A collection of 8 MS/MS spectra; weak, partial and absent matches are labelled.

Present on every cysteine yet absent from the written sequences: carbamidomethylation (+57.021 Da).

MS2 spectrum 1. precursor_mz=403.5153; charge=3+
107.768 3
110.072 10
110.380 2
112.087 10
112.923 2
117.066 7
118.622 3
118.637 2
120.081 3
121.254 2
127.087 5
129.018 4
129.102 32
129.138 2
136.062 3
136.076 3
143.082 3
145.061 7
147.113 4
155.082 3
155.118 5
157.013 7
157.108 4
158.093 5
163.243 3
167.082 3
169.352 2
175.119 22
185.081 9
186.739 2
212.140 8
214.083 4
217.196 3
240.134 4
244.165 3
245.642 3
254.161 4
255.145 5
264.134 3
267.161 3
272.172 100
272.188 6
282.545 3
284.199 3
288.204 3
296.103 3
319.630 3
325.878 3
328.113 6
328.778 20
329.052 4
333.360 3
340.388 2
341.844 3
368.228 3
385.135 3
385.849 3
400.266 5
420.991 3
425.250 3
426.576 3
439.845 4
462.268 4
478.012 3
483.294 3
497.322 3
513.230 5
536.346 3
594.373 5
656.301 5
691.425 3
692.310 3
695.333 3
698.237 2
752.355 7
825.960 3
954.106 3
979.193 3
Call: SGS[Phospho]LKGPDDPR
Posterior probability: 0.95
Lower-ranked matches: none
Error: +0.5 ppm
Intensity explained: 40%
Protein match: Protein bicaudal D homolog 1 (BICD1, Q96G01)
Measured neutral mass: 1207.524 Da
Peak annotations:
175.119,y1
272.172,y2
656.301,y6
145.061,b2
157.108,y1-H2O
158.093,y1-NH3
254.161,y2-H2O
255.145,y2-NH3
214.083,b3-H3PO4
117.066,a2
328.113,PDD internal
385.135,GPDD internal
112.087,imm R-NH3

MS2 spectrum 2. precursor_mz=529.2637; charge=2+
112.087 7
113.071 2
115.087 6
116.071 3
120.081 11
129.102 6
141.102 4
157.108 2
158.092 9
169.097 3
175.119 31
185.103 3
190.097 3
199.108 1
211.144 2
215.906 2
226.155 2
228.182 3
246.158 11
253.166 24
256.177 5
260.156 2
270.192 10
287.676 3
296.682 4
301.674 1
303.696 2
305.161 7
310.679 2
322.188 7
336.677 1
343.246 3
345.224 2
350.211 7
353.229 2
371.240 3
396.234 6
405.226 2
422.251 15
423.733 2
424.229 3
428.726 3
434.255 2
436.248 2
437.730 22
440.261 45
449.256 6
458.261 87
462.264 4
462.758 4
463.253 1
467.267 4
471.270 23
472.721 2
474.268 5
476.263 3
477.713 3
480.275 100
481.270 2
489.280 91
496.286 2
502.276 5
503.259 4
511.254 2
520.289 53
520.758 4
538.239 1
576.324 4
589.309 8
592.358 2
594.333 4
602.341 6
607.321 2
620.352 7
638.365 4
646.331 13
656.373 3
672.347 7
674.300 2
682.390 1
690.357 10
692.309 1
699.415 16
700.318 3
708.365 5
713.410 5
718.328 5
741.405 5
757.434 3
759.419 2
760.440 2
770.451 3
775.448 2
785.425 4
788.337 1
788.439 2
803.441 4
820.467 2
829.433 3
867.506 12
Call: IRTS[Phospho]PTFR
Posterior probability: 0.95
Lower-ranked matches: none
Error: +1.0 ppm
Intensity explained: 42%
Protein match: Large ribosomal subunit protein uL23 (RPL23A, P62750)
Measured neutral mass: 1056.513 Da
Peak annotations:
175.119,y1
322.188,y2
520.289,y4
788.337,y6
472.721,y7++
270.192,b2
371.240,b3
538.239,b4
157.108,y1-H2O
158.092,y1-NH3
305.161,y2-NH3
405.226,y3-H2O
502.276,y4-H2O
503.259,y4-NH3
589.309,y5-H3PO4
690.357,y6-H3PO4
423.733,y7-H3PO4++
253.166,b2-NH3
353.229,b3-H2O
440.261,b4-H3PO4
638.365,b6-H3PO4
718.328,b6-H2O
785.425,b7-H3PO4
343.246,a3
480.275,precursor-H3PO4++
199.108,PT internal
112.087,imm R-NH3
120.081,imm F

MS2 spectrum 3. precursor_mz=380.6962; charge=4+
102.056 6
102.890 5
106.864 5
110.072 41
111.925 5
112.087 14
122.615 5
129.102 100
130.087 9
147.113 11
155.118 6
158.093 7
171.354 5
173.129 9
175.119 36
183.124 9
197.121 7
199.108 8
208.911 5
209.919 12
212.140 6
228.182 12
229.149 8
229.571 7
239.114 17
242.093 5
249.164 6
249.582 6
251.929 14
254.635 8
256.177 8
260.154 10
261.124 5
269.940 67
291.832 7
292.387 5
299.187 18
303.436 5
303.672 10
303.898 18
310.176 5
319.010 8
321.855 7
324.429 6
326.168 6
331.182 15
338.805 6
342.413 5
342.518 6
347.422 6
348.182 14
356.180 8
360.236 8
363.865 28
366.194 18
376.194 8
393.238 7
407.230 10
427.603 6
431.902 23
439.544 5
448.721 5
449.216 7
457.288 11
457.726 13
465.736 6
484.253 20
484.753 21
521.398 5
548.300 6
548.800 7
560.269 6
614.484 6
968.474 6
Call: unidentified
Measured neutral mass: 1518.756 Da

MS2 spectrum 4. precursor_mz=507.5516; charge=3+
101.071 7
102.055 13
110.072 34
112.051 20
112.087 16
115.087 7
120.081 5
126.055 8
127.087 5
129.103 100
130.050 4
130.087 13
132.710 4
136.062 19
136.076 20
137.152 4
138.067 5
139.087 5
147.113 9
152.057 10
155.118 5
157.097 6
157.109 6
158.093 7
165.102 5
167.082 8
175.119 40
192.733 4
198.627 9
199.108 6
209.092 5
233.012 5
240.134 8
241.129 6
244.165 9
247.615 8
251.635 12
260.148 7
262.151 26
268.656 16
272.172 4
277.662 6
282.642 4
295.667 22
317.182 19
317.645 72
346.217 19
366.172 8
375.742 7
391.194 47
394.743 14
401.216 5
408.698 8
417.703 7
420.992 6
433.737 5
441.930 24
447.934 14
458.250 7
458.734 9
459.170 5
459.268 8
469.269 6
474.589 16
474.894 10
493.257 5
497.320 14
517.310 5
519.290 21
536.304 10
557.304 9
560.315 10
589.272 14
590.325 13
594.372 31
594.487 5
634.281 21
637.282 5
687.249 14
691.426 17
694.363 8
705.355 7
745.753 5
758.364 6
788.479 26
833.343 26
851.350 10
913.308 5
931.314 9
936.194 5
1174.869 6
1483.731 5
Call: TRS[Phospho]FDEDAKESR
Posterior probability: 0.80
Lower-ranked matches: T[Phospho]RSFDEDAKESR (confidence 0.20)
Too few site-determining ions to place the modification firmly.
Protein match: Chromatin-remodeling ATPase INO80 (INO80, Q9ULG1)
Measured neutral mass: 1519.633 Da
Peak annotations (first sequence):
175.119,y1
262.151,y2
391.194,y3
519.290,y4
260.148,y4++
590.325,y5
295.667,y5++
705.355,y6
417.703,y7++
366.172,y9+++
687.249,b5
931.314,b7
157.109,y1-H2O
158.093,y1-NH3
251.635,y4-NH3++
408.698,y7-H2O++
241.129,b2-NH3
589.272,b5-H3PO4
833.343,b7-H3PO4
913.308,b7-H2O
474.894,precursor-H3PO4+++
102.055,imm E
112.087,imm R-NH3
120.081,imm F

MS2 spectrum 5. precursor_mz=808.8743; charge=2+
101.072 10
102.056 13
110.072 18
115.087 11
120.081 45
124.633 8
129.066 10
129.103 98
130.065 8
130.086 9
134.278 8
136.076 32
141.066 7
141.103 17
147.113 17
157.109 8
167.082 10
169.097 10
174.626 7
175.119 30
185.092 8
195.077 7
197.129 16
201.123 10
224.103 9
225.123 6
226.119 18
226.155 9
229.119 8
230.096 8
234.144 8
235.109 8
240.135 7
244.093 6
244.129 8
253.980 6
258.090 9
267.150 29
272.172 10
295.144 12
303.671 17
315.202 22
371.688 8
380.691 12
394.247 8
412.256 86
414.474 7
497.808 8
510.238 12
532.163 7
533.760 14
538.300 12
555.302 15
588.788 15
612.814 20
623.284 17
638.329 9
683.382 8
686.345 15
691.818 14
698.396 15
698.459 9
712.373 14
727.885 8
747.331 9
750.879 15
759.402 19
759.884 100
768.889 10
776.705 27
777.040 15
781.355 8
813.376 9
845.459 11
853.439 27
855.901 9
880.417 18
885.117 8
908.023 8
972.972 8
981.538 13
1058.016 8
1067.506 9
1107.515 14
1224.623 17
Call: FFDGAKDVTGS[Phospho]PPAK
Posterior probability: 0.90
Lower-ranked matches: FFDGAKDVT[Phospho]GSPPAK (confidence 0.05)
Too few site-determining ions to place the modification firmly.
Error: +3.5 ppm
Intensity explained: 46%
Protein match: Zinc finger protein 217 (ZNF217, O75362)
Measured neutral mass: 1615.734 Da
Peak annotations (first sequence):
147.113,y1
315.202,y3
412.256,y4
295.144,b2
781.355,b7
880.417,b8
129.103,y1-H2O
130.086,y1-NH3
201.123,y2-NH3
394.247,y4-H2O
538.300,y6-H3PO4
853.439,y9-H3PO4
981.538,y10-H3PO4
555.302,y12-H3PO4++
1224.623,y13-H3PO4
612.814,y13-H3PO4++
686.345,y14-H3PO4++
1107.515,b11-H3PO4
267.150,a2
759.884,precursor-H3PO4++
244.093,DGA internal
120.081,imm F

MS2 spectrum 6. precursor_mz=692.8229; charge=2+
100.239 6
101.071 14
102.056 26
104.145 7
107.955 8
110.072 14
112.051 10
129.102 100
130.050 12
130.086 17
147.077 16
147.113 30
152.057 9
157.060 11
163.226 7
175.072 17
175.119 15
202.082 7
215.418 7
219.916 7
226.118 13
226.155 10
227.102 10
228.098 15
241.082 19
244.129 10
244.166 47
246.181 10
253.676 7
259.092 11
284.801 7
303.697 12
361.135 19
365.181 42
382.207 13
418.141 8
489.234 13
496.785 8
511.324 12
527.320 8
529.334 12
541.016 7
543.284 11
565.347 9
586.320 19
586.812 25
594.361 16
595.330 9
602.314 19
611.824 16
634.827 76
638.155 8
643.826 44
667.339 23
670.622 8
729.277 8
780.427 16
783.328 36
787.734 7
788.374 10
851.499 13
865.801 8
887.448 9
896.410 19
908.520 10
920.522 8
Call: SSADKIGEVSS[Phospho]PK
Posterior probability: 0.75
Lower-ranked matches: SSADKIGEVS[Phospho]SPK (confidence 0.20)
Too few site-determining ions to place the modification firmly.
Protein match: Replication factor C subunit 1 (RFC1, P35251)
Measured neutral mass: 1383.631 Da
Peak annotations (first sequence):
147.113,y1
244.166,y2
783.328,y7
896.410,y8
175.072,b2
361.135,b4
489.234,b5
602.314,b6
788.374,b8
887.448,b9
129.102,y1-H2O
130.086,y1-NH3
226.155,y2-H2O
157.060,b2-H2O
228.098,b3-H2O
147.077,a2
102.056,imm E

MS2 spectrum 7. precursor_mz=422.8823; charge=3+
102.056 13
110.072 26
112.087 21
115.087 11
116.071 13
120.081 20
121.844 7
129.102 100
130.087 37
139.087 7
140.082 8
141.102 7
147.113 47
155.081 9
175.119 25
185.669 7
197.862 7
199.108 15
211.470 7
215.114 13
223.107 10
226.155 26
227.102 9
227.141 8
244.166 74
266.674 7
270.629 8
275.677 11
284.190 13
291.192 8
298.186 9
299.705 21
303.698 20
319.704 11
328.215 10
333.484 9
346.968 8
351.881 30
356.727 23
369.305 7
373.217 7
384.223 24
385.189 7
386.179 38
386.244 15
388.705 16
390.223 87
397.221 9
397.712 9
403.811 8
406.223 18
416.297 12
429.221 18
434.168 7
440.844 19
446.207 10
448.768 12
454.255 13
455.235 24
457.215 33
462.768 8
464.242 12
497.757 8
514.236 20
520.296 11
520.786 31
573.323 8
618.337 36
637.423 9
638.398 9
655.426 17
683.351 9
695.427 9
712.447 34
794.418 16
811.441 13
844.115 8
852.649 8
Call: DRGGAGGS[Phospho]LRLK
Posterior probability: 0.99
Lower-ranked matches: none
Error: +0.7 ppm
Intensity explained: 40%
Protein match: Probable proton-coupled zinc antiporter SLC30A3 (SLC30A3, Q99726)
Measured neutral mass: 1265.625 Da
Peak annotations:
147.113,y1
416.297,y3
386.179,b4
457.215,b5
514.236,b6
129.102,y1-H2O
130.087,y1-NH3
299.705,y5-H3PO4++
655.426,y6-H3PO4
328.215,y6-H3PO4++
712.447,y7-H3PO4
356.727,y7-H3PO4++
455.235,b10-H3PO4++
429.221,a5
390.223,precursor-H3PO4+++
112.087,imm R-NH3

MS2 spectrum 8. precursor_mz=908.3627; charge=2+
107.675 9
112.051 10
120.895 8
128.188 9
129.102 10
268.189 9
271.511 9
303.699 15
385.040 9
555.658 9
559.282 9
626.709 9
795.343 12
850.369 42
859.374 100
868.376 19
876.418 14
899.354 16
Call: unknown
Measured neutral mass: 1814.711 Da

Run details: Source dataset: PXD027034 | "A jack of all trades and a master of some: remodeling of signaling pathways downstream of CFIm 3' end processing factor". Sample species: Homo sapiens. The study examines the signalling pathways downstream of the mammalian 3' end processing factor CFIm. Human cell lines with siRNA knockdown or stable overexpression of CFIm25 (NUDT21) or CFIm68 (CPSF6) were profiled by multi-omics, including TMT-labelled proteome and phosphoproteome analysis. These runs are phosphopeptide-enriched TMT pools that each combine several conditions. The instrument used was Q Exactive HF.